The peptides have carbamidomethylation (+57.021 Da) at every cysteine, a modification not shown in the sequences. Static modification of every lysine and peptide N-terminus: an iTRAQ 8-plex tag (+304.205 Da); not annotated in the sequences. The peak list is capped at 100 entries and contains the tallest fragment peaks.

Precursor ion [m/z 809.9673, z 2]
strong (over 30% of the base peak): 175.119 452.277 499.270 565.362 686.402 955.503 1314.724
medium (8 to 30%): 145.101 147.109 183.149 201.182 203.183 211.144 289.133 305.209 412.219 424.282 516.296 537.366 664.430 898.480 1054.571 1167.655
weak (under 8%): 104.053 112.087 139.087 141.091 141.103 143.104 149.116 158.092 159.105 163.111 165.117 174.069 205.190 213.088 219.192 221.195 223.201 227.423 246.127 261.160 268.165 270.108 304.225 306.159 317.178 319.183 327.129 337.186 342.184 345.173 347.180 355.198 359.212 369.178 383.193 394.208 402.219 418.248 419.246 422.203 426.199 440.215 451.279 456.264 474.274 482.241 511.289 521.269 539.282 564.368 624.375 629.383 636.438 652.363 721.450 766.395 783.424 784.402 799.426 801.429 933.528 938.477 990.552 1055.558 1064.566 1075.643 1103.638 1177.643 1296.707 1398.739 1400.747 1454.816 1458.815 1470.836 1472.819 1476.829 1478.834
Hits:
1) FLVGPDGIPIMR (prob. 99%)
Intensity explained: 67%
Bonds covered: 11 of 11
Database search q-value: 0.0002
Precursor neutral mass: 1617.920 Da
Order not fixed by the main ion series: none
Assigned peaks: immonium M (104.053), immonium R-NH3 (112.087), y1-NH3 (158.092), y1 (175.119), internal IP-CO (183.149), internal IP (211.144), internal PD (213.088), internal GIP (268.165), internal GPD (270.108), y2-NH3 (289.133), y2 (306.159), internal GPDG (327.129), internal PIM (342.184), internal VGPD (369.178), internal PDGI (383.193), y3-NH3 (402.219), y3 (419.246), a1 (424.282), b1 (452.277), y4-NH3 (499.270), y4 (516.296), a2 (537.366), b2 (565.362), y5 (629.383), a3 (636.438), b3 (664.430), y6 (686.402), b4 (721.450), y7-H2O (783.424), y7-NH3 (784.402), y7 (801.429), y8 (898.480), b6 (933.528), y9-NH3 (938.477), y9 (955.503), b7 (990.552), y10 (1054.571), a8 (1075.643), b8 (1103.638), y11 (1167.655)

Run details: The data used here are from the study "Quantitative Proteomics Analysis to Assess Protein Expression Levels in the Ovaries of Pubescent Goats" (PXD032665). Sample origin: Capra hircus. Conditions of this sample: strain: Anhui white goat; material: ovary; itraq mix: prepubertal and pubertal ovaries. Digestion of the proteins employed trypsin. MS used: Q Exactive HF.